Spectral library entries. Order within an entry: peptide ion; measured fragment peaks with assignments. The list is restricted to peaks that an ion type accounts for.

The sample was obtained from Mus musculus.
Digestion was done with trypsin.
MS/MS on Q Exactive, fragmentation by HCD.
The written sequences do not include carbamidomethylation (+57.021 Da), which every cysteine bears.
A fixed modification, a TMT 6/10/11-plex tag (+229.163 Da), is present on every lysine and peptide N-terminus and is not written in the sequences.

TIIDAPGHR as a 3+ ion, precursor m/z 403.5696
pk 110.071 100 (imm. H)
pk 444.301 80 (b2)
pk 672.412 73 (b4)
pk 175.119 64 (y1)
pk 466.252 60 (y4)
pk 230.170 53 (tag ion)
pk 331.217 48 (b1)
pk 369.199 45 (y3)
pk 233.629 42 (y4++)
pk 557.385 20 (b3)
pk 416.306 18 (a2)
pk 537.289 17 (y5)
pk 652.315 13 (y6)
pk 195.088 12 (int. GH)
pk 449.226 11 (y4-NH3)
pk 158.092 11 (y1-NH3)
pk 312.178 10 (y2)
pk 426.291 8 (b2-H2O)
pk 292.140 8 (int. PGH)
pk 303.222 7 (a1)
pk 229.118 7 (int. ID)
pk 295.151 7 (y2-NH3)
pk 352.173 5 (y3-NH3)
pk 112.087 5 (imm. R-NH3)
ID confidence: 99%